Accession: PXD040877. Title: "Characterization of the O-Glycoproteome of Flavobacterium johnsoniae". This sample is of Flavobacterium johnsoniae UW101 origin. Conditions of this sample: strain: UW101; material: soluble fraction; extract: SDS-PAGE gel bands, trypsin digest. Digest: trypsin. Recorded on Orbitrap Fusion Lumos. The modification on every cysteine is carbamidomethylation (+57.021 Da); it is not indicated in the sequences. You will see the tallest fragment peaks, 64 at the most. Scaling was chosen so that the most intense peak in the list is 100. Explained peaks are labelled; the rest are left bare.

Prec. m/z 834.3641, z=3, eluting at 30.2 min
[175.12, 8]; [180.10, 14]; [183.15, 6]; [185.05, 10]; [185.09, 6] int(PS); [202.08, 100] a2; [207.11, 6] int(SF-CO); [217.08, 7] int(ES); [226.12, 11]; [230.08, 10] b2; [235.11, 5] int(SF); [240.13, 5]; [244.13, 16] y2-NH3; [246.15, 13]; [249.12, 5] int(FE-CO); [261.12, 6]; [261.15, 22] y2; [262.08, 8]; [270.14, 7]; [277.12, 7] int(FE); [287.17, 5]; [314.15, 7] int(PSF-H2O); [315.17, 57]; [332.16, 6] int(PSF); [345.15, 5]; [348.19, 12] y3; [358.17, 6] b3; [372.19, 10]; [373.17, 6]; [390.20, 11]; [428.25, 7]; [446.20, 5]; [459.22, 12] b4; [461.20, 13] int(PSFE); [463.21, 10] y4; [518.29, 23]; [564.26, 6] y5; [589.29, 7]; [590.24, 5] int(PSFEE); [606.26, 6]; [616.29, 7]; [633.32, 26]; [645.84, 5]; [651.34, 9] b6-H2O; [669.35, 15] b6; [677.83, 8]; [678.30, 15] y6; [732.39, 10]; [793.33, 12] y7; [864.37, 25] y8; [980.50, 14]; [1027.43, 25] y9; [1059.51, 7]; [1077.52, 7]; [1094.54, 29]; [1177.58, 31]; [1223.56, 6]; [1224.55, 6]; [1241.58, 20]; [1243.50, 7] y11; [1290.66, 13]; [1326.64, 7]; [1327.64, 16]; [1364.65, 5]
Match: NDKTPLPSFEESEYADNTDSNK
Chance of being right: 99%
Mods: none | Elemental formula: C105H157N27O44 | Intensity explained: 45% | Bonds covered: 13 of 21 | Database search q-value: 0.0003 | Species: Flavobacterium johnsoniae